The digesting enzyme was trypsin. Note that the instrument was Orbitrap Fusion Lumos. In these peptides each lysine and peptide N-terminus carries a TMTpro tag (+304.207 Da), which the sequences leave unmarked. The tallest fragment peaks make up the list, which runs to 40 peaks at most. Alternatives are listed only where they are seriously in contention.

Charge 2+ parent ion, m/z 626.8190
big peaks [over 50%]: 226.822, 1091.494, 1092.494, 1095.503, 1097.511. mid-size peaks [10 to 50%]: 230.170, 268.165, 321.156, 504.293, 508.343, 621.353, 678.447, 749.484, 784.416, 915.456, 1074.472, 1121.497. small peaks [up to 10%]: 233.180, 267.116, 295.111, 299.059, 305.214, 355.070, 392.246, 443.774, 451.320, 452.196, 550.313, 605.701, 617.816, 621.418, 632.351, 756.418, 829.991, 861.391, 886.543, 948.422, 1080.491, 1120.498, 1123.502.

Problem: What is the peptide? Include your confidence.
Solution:
#1 SASAYMYR, 98%

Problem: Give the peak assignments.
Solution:
- y7, 861.391
- b1, 392.246
- b3, 550.313
- b4, 621.353
- b5, 784.416
- b6, 915.456
- y2-NH3, 321.156
- y3-NH3, 452.196
- a5, 756.418
- precursor-H2O^2+, 617.816
- tag ion, 305.214